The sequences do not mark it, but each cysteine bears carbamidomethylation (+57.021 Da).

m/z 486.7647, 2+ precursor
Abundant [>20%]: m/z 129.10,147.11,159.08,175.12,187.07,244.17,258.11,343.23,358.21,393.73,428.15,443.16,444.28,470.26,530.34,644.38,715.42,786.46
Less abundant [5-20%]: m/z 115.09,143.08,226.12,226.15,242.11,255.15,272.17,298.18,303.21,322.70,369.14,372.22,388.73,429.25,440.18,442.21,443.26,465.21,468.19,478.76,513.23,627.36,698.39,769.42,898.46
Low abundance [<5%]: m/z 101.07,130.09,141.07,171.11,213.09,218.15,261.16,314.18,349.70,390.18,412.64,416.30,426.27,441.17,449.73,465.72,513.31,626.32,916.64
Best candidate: DAAANNLKR, 0.99
Modified residues: none | Elemental formula: C39H69N15O14 | Precursor error: +0.0 ppm | Matched intensity: 51% | Cleavages seen: 8 of 8 | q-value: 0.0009
Peak identities:
mz,ion
115.09,internal AA-CO
143.08,internal AA
159.08,a2
175.12,y1
187.07,b2
258.11,b3
303.21,y2
314.18,y5-NH3^2
322.70,y5^2
349.70,y6-NH3^2
358.21,y6^2
393.73,y7^2
416.30,y3
429.25,y8^2
513.31,y4-NH3
530.34,y4
627.36,y5-NH3
644.38,y5
698.39,y6-NH3
715.42,y6
786.46,y7

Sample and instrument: The protease here was trypsin. Spectra were acquired on Q Exactive.